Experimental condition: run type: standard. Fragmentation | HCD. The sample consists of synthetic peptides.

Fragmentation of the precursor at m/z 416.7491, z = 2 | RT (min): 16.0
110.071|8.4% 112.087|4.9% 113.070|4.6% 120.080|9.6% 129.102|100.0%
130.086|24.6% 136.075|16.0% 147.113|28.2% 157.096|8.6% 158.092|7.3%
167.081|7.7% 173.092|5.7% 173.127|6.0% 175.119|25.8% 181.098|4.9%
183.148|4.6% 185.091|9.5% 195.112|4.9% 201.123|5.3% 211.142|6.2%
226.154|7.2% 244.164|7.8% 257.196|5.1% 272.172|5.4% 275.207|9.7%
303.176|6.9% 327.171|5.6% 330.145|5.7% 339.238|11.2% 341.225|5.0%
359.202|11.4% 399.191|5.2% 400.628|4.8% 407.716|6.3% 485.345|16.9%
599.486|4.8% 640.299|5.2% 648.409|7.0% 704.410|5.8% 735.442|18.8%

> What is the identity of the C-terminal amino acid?
K, that is, lysine.

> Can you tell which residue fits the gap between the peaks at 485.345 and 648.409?
The interval measures 163.064 and matches tyrosine (Y), residue mass 163.063.

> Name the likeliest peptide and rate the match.
PSYPLKK, confident, 99%

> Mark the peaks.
{"y1-H2O": 129.102, "y1": 147.113, "y1-NH3": 130.086, "y6": 735.442, "y4": 485.345, "imm(Y)": 136.075, "internal PLK": 339.238, "y2": 275.207, "b2": 185.091, "a2": 157.096, "b2-H2O": 167.081, "y5": 648.409, "b3-H2O": 330.145, "y2-H2O": 257.196}

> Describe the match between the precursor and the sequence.
m/z (calc) = 416.7500; error = -2.2 ppm.

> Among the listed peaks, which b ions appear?
b2.